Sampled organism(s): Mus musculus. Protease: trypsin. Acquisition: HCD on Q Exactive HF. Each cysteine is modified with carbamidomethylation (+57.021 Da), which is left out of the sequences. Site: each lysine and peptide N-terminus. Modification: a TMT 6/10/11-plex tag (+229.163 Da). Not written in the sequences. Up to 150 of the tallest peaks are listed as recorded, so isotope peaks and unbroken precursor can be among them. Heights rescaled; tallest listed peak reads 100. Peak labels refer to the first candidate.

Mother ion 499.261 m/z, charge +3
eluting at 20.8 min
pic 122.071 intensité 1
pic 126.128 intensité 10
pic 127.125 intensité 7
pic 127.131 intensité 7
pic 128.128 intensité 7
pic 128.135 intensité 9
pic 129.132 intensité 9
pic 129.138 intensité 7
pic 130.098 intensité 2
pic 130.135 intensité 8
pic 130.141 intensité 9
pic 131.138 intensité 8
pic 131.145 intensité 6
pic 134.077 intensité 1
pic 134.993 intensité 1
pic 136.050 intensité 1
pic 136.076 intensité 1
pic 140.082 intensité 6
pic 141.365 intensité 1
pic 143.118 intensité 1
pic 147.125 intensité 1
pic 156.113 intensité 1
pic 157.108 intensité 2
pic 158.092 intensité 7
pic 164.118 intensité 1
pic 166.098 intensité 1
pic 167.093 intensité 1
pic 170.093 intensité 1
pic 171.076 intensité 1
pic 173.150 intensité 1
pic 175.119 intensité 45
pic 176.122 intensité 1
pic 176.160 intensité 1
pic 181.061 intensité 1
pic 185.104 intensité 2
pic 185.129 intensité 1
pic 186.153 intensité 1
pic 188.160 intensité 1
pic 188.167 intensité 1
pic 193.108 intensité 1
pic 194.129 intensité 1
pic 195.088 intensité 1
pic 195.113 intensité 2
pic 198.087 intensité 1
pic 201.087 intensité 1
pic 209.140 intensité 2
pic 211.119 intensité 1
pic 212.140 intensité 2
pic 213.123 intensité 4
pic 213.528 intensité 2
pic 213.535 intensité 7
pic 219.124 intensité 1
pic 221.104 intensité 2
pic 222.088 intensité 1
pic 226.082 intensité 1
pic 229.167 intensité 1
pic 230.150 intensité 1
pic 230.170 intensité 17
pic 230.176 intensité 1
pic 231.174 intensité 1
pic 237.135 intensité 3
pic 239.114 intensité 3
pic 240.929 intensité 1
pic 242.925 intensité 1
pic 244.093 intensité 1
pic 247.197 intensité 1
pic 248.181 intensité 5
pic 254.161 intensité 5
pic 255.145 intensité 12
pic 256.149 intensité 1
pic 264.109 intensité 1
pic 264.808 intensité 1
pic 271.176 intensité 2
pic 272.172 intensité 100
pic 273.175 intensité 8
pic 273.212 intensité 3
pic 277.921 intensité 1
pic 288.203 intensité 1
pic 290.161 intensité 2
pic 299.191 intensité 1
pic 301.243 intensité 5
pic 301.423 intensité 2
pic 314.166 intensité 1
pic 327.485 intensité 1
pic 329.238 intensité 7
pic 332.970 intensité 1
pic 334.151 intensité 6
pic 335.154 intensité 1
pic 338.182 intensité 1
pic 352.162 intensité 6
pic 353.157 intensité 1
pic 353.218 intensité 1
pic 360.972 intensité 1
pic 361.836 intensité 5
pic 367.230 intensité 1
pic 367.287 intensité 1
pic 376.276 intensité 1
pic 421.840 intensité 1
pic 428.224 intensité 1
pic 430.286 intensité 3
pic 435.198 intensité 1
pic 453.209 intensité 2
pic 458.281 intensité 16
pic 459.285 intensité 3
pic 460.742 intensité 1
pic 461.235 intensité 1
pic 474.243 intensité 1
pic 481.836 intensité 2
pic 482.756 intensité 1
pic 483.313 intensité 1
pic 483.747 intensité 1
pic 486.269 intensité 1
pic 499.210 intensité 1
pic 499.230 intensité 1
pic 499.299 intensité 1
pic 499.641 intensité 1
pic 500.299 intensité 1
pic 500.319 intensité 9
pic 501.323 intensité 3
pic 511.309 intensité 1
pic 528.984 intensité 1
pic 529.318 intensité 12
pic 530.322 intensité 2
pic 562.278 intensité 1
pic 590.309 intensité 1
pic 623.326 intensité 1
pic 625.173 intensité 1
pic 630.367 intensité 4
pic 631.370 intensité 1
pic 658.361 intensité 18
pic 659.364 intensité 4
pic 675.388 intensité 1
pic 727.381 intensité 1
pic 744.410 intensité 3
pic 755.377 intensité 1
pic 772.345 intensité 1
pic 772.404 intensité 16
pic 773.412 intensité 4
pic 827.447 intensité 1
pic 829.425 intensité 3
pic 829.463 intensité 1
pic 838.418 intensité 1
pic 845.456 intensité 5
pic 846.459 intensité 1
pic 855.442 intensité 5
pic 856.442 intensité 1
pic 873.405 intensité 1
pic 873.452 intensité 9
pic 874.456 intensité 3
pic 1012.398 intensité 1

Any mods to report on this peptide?
Negative.

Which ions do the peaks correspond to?
reporter ion = 126.13 | reporter ion = 127.13 | reporter ion = 127.13 | reporter ion = 128.13 | reporter ion = 128.14 | reporter ion = 129.13 | reporter ion = 129.14 | reporter ion = 130.14 | reporter ion = 130.14 | reporter ion = 131.14 | reporter ion = 131.15 | y1-H2O+ = 157.11 | y1-NH3+ = 158.09 | y1+ = 175.12 | y1+ isotope = 176.12 | int EA = 201.09 | int HV-CO = 209.14 | int TH-CO = 211.12 | int TH-H2O = 221.10 | int EN-H2O = 226.08 | whole tag = 230.17 | whole tag isotope = 231.17 | int HV = 237.14 | int TH = 239.11 | int EN = 244.09 | y2-H2O+ = 254.16 | y2-NH3+ = 255.15 | y2-NH3+ isotope = 256.15 | y2+ = 272.17 | y2+ isotope = 273.18 | a1+ = 301.24 | b1+ = 329.24 | int THV = 338.18 | int HVD = 352.16 | int NTH = 353.16 | a2+ = 430.29 | int THVD = 453.21 | b2+ = 458.28 | b2+ isotope = 459.29 | y4+ = 486.27 | b3-H2O+ = 511.31 | b3+ = 529.32 | b3+ isotope = 530.32 | y5+ = 623.33 | a4+ = 630.37 | a4+ isotope = 631.37 | b4+ = 658.36 | b4+ isotope = 659.36 | a5+ = 744.41 | b5-NH3+ = 755.38 | b5+ = 772.40 | b5+ isotope = 773.41 | y7+ = 838.42 | a6+ = 845.46 | a6+ isotope = 846.46 | b6-H2O+ = 855.44 | b6-H2O+ isotope = 856.44 | b6+ = 873.45 | b6+ isotope = 874.46

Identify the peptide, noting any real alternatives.
VEAENTHVDPR 0.99

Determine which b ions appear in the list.
b1, b2, b3, b4, b5 and b6.

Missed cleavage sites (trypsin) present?
None.